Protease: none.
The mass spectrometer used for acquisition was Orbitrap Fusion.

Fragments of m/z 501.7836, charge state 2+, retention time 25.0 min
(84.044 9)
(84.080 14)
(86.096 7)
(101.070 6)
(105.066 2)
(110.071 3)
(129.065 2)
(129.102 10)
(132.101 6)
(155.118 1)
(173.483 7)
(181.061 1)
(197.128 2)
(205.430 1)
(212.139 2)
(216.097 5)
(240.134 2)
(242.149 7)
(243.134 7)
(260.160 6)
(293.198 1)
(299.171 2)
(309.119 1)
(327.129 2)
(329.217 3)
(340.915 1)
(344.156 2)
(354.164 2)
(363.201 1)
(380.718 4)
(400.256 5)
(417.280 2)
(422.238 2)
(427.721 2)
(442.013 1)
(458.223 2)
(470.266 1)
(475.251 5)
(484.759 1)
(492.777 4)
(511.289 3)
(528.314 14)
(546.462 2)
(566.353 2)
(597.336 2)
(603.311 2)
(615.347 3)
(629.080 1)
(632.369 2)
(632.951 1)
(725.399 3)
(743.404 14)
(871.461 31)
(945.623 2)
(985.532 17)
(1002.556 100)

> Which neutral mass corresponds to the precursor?
(m/z − 1.00728) × 2 = 1001.553 Da.

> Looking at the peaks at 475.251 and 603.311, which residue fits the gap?
Observed 128.060, residue mass 128.059, matched to glutamine (Q).

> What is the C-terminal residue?
L/I (leucine or isoleucine).

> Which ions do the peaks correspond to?
84.044 (Imm-Q-NH3), 84.080 (Imm-K-NH3), 86.096 (Imm-L/I), 101.070 (Imm-Q), 132.101 (y1), 212.139 (b2-H2O), 242.149 (y2-H2O), 243.134 (y2-NH3), 260.160 (y2), 299.171 (b6-H2O^2), 329.217 (b3), 344.156 (int QSQ), 363.201 (b7-H2O^2), 400.256 (b4), 427.721 (b8-NH3^2), 458.223 (y4-NH3), 475.251 (y4), 492.777 (p-H2O^2), 511.289 (b5-NH3), 528.314 (b5), 597.336 (b6-H2O), 603.311 (y5), 615.347 (b6), 725.399 (b7-H2O), 743.404 (b7), 871.461 (b8), 1002.556 (p)

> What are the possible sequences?
KTVAQSQQL
Estimated confidence: 99%

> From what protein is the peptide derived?
Replication factor C subunit 3 (RFC3, P40938), residues 113 to 121.

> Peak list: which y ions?
y1, y2, y4 and y5.

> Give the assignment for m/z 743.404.
For m/z 743.404, the assignment is b7: the first 7 residues (KTVAQSQ), charge 1+.